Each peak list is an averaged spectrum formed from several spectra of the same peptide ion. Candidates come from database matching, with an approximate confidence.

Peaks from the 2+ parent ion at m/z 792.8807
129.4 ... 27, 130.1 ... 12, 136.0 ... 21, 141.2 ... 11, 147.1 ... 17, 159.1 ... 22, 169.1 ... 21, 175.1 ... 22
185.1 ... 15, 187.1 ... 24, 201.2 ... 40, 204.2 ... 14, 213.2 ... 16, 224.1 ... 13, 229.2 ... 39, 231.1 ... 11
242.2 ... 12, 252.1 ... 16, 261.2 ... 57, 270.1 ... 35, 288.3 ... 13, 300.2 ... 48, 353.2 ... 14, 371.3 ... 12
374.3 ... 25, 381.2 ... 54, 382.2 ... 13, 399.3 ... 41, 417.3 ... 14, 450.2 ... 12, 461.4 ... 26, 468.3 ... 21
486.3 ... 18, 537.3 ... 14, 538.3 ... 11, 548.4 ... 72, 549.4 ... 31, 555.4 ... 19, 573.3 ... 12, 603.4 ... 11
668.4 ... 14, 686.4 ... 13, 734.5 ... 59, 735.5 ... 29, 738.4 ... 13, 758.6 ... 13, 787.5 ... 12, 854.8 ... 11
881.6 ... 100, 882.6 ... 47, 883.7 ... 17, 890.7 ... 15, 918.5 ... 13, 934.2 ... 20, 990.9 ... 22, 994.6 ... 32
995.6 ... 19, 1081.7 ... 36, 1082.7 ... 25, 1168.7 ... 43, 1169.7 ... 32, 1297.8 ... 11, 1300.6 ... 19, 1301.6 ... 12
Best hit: EGTESSIFWSSLGGK
Assignment confidence: very high, 99%
Formula: C70H105N17O25 | Monoisotopic mass: 1583.7468 Da | Matched intensity: 56%
Assigned peaks: 147.1 = y1, 169.1 = b2-H2O, 187.1 = b2, 204.2 = y2, 261.2 = y3, 270.1 = b3-H2O, 288.3 = b3, 374.3 = y4, 399.3 = b4-H2O, 417.3 = b4, 461.4 = y5, 486.3 = b5-H2O, 548.4 = y6, 549.4 = y6 isotope, 573.3 = b6-H2O, 686.4 = b7-H2O, 734.5 = y7, 735.5 = y7 isotope, 881.6 = y8, 882.6 = y8 isotope, 994.6 = y9, 995.6 = y9 isotope, 1081.7 = y10, 1082.7 = y10 isotope, 1168.7 = y11, 1169.7 = y11 isotope, 1297.8 = y12

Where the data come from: Sample from Zea mays. These are HCD spectra. Fragment tolerance: 0.5 m/z.